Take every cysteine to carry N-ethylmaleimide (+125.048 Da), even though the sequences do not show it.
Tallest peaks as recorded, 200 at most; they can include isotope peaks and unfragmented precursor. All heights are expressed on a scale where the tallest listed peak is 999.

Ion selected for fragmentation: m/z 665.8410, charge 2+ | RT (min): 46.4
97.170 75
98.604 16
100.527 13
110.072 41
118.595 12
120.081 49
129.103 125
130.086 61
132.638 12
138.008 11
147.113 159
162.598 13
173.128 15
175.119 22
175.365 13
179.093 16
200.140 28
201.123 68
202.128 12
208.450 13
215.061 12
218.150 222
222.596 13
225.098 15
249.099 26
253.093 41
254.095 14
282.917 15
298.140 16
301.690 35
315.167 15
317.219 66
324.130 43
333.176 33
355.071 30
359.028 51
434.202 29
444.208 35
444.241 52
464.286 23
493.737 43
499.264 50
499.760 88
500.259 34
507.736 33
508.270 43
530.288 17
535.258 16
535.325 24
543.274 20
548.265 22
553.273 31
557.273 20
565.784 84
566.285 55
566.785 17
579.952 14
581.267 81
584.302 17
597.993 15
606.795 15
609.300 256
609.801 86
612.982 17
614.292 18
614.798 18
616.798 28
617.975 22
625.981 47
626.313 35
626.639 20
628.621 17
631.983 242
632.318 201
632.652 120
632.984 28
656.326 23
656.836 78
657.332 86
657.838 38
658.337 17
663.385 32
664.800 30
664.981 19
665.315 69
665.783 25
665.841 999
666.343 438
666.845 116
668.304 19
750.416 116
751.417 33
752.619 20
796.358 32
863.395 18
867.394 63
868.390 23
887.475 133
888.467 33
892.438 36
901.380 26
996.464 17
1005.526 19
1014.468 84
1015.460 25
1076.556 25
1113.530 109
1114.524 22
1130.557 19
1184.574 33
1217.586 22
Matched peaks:
147.113 → y1 +K
218.150 → y2 +A
317.219 → y3 +V
464.286 → y4 +F
535.325 → y5 +A
663.385 → y6 +Q
750.416 → y7 +S
887.475 → y8 +H
444.241 → y8++
508.270 → y9++ +Q
1130.557 → y10 +D
565.784 → y10++
1217.586 → y11 +S
609.300 → y11++
201.123 → b2 +IS
444.208 → b4 +DQ
581.267 → b5 +H
668.304 → b6 +S
796.358 → b7 +Q
867.394 → b8 +A
434.202 → b8++
1014.468 → b9 +F
507.736 → b9++
1113.530 → b10 +V
557.273 → b10++
1184.574 → b11 +A
129.103 → y1-H2O
130.086 → y1-NH3
200.140 → y2-H2O
499.264 → y9-H2O++
499.760 → y9-NH3++
298.140 → b3-H2O
996.464 → b9-H2O
548.265 → b10-H2O++
173.128 → a2
553.273 → a5
656.836 → precursor-H2O++
657.332 → precursor-NH3++
665.841 → precursor++
225.098 → HS internal
110.072 → immonium H
120.081 → immonium F
202.128 → b2 iso1
500.259 → y9-NH3++ iso1
566.285 → y10++ iso1
566.785 → y10++ iso2
609.801 → y11++ iso1
657.838 → precursor-NH3++ iso1
658.337 → precursor-NH3++ iso2
666.343 → precursor++ iso1
666.845 → precursor++ iso2
751.417 → y7 iso1
868.390 → b8 iso1
Peptide candidates: {"ISDQHSQAFVAK": "99%"}
Formula: C58H91N17O19
Theoretical neutral mass: 1329.6677 Da
Mass error: -0.2 ppm
Share of listed intensity explained: 70%
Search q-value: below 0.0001
Organism: Drosophila melanogaster
Neutral mass: 1329.667 Da

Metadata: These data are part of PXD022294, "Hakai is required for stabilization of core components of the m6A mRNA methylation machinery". Species: Drosophila melanogaster. Recorded for this sample: strain: S2R+; material: cells; genotype: control knockdown (lacZ dsRNA). The digest was prepared with trypsin. Which instrument and fragmentation? Q Exactive Plus and HCD.